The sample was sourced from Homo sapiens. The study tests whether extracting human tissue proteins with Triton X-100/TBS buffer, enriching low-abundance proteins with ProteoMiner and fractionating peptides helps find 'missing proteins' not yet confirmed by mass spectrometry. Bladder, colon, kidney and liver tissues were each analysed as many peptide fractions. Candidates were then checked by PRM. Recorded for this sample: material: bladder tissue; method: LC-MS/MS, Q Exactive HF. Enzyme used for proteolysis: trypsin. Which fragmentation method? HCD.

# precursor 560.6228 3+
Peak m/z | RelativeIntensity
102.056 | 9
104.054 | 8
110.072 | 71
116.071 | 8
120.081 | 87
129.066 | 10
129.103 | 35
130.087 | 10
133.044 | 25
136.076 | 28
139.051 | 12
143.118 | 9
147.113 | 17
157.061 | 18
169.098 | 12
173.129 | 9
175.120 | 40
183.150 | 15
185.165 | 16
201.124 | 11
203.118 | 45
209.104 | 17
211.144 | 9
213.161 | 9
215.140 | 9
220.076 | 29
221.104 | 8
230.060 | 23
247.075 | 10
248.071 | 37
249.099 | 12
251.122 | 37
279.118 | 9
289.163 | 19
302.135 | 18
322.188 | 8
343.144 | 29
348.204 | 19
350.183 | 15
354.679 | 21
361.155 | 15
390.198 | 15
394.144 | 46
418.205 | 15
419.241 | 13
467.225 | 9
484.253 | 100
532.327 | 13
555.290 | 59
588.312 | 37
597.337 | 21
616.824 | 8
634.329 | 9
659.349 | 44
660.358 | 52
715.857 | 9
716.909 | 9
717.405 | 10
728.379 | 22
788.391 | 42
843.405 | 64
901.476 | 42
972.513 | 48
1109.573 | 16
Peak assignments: 175.120 -> y1 | 289.163 -> y2 | 418.205 -> y3 | 588.312 -> y5 | 659.349 -> y6 | 788.391 -> y7 | 901.476 -> y8 | 972.513 -> y9 | 1109.573 -> y10 | 555.290 -> y10++ | 660.358 -> y12++ | 248.071 -> b2 | 361.155 -> b3 | 354.679 -> b6++ | 390.198 -> b7++ | 230.060 -> b2-H2O | 343.144 -> b3-H2O | 133.044 -> a1 | 220.076 -> a2 | 129.066 -> int(AG) | 173.129 -> int(SI-CO) | 183.150 -> int(IP-CO) | 201.124 -> int(SI) | 209.104 -> int(HA) | 211.144 -> int(IP) | 322.188 -> int(IHA) | 348.204 -> int(PIH) | 419.241 -> int(PIHA) | 532.327 -> int(PIHAL) | 102.056 -> immonium E | 110.072 -> immonium H
Call: C[Carbamidomethyl]SIPIHALEAGIENR
Confidence in the match: 0.99
Calculated monoisotopic mass: 1678.8461 Da; Intensity explained: 52%
Probable second peptide in the scan: FMDMLPPDR (2+), giving 279.118 -> b2 | 394.144 -> b3 | 484.253 -> y4 | 597.337 -> y5 | 728.379 -> y6 | 843.405 -> y7